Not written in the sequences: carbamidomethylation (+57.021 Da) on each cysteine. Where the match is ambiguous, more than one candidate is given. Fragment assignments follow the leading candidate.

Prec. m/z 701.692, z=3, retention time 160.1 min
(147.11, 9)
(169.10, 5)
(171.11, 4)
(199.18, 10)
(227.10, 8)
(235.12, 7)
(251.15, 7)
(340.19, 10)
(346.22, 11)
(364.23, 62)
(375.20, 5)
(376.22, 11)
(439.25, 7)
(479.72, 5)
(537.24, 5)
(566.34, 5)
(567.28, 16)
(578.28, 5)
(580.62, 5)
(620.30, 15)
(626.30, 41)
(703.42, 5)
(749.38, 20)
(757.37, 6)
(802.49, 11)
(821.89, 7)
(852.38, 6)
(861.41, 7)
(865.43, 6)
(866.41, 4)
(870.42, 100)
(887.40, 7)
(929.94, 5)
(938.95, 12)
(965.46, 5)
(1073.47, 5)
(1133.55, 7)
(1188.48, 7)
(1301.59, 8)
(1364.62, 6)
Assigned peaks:
  147.11 y1
  376.22 y3
  887.40 y8
  479.72 y9^2
  1073.47 y10
  537.24 y10^2
  1301.59 y12
  757.37 y14^2
  821.89 y15^2
  870.42 y16^2
  580.62 y16^3
  938.95 y17^2
  626.30 y17^3
  364.23 b3
  703.42 b6
  802.49 b7
  861.41 y16-H2O^2
  929.94 y17-H2O^2
  346.22 b3-H2O
  199.18 a2
  227.10 internal-PE
  235.12 internal-HP
  251.15 internal-LH
  340.19 internal-PEL
  439.25 internal-PELV
Leading candidate: LLHPELVIDDASSLSDTQK with a sodium ion in place of a proton (+21.982 Da); the site is not settled (prob. 0.90)

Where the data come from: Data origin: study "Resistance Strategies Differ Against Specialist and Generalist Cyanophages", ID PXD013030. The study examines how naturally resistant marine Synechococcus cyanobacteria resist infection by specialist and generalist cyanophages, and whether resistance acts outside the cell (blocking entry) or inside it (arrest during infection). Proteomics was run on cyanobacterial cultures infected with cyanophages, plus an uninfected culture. Conditions of this sample: organism: Synechococcus; treatment: cyanophage infection. The peptides come from proteins digested with trypsin. Instrument used: Q Exactive. Fragmentation used: HCD.